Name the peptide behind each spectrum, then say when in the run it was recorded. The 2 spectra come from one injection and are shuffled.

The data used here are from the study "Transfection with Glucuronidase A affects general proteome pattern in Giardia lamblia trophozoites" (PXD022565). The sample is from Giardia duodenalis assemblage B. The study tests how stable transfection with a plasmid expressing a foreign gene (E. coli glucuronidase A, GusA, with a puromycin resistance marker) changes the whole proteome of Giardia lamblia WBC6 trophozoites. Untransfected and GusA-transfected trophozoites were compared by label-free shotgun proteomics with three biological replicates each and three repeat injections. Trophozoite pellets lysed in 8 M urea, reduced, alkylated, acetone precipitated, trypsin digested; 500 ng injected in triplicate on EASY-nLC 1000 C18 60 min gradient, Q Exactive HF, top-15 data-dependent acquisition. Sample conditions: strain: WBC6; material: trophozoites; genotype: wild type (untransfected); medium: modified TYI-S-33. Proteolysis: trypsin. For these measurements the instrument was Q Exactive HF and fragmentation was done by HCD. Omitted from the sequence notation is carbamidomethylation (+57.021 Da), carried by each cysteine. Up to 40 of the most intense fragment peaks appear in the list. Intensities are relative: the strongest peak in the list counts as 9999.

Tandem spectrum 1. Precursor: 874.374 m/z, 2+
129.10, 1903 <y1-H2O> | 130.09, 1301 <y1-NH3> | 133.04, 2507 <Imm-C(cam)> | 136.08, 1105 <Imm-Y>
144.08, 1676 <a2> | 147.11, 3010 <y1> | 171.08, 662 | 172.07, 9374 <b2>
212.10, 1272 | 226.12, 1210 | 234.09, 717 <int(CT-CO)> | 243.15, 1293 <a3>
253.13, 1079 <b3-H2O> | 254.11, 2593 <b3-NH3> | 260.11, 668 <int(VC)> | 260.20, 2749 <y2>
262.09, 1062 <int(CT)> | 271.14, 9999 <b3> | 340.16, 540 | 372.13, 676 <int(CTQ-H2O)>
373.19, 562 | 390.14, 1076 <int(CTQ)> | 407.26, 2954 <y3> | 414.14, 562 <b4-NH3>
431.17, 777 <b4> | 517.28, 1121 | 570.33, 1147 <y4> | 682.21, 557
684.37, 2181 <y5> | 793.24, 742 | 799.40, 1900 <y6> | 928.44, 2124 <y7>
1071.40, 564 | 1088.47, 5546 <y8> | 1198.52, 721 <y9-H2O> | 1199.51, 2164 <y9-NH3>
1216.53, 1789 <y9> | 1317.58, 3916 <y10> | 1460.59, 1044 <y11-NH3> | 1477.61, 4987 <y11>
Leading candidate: NGVCTQCEDNYFLK 99%
Elution time: 33.0 minutes

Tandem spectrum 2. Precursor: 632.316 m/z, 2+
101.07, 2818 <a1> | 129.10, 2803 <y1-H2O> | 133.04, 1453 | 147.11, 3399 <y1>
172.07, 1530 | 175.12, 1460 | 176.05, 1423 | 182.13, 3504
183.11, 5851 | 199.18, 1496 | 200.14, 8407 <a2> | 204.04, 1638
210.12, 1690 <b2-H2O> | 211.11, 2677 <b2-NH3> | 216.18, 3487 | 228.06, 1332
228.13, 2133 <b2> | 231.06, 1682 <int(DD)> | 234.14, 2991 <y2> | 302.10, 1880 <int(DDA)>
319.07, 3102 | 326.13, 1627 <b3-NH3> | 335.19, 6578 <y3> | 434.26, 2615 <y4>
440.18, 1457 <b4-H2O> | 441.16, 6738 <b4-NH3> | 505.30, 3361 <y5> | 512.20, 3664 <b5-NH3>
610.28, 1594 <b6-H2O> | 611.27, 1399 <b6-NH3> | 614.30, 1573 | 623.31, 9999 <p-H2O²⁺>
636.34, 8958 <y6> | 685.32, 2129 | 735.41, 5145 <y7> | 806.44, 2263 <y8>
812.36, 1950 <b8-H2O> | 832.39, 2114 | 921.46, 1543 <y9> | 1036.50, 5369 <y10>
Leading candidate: QVDDAVMAVTSK 99%
Elution time: 28.0 minutes